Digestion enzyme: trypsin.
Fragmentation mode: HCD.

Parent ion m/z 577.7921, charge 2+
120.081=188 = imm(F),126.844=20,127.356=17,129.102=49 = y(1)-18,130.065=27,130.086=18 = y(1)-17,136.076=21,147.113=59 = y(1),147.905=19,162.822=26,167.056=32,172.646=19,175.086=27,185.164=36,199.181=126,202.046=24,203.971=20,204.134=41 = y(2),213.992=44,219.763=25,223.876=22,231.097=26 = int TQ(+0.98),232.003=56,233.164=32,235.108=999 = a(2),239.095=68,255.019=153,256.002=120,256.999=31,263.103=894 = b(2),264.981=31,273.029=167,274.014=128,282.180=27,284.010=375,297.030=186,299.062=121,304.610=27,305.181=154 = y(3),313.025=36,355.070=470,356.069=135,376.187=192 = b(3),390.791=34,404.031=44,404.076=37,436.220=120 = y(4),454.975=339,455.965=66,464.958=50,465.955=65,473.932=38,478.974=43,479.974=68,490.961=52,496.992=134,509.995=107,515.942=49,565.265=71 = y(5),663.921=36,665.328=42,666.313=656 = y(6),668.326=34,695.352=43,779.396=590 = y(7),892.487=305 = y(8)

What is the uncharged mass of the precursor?
Neutral mass = 2 × (m/z − 1.00728) = 1153.570 Da.

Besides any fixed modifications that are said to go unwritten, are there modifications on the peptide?
Yes, the peptide is modified: deamidation on Q6.

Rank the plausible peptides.
1. DFLITQ(+0.98)MTGK | almost certain

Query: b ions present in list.
b2 and b3.